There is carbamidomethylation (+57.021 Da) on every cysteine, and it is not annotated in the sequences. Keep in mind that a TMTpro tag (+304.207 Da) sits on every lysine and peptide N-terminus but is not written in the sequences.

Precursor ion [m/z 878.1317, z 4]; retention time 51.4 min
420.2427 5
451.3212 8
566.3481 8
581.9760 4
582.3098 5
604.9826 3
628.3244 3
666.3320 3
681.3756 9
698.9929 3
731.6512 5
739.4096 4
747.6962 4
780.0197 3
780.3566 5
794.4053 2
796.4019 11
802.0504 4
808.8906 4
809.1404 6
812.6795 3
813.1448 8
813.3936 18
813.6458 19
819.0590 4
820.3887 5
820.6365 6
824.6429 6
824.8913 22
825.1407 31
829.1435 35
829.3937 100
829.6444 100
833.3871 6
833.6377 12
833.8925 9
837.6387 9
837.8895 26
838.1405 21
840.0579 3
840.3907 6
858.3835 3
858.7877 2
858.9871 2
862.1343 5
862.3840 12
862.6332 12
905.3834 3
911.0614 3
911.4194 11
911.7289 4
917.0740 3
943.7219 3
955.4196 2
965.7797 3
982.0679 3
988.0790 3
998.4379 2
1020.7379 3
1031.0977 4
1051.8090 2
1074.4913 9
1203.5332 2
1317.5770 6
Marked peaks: 451.3212: y1 +K, 566.3481: y2 +D, 681.3756: y3 +D, 796.4019: y4 +D, 1074.4913: y6 +YD, 1203.5332: y7 +E, 1317.5770: y8 +N, 420.2427: b1 +D, 794.4053: b4 +M[Oxidation]NI, 739.4096: b7²⁺ +NHK, 581.9760: b9³⁺ +HE, 731.6512: b12³⁺ +S[Phospho]S[Phospho]D, 812.6795: b14³⁺ +NE, 905.3834: b16³⁺ +YD, 943.7219: b17³⁺ +D, 982.0679: b18³⁺ +D, 862.1343: p-CH4SO⁴⁺, 582.3098: b9³⁺+i, 862.3840: p-CH4SO⁴⁺+i, 862.6332: p-CH4SO⁴⁺+2i
First choice: DM[Oxidation]NINHKHES[Phospho]S[Phospho]DNEYDDDDK (confidence 90%)
Chemical formula: C120[13C]21H218N32[15N]6O59P2S; Theoretical neutral mass: 3508.4949 Da; Bonds covered: 11 of 19; Species: Plasmodium falciparum; Observed mass: 3508.498 Da

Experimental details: Sample from Plasmodium falciparum 3D7. Conditions of this sample: strain: 3D7; material: schizonts; treatment: compound 2 for 2 h then washout for 15 min; extract: phosphopeptides (SMOAC TiO2 and Fe-NTA), high pH reversed-phase fraction; tmt mix: PKG-GFP control, pkg T695A and pkg T695E lines (rapamycin treated), 3 biological x 2 technical replicates; fraction: 4. The digest was prepared with trypsin. Note that the data were acquired on Orbitrap Eclipse with CID fragmentation.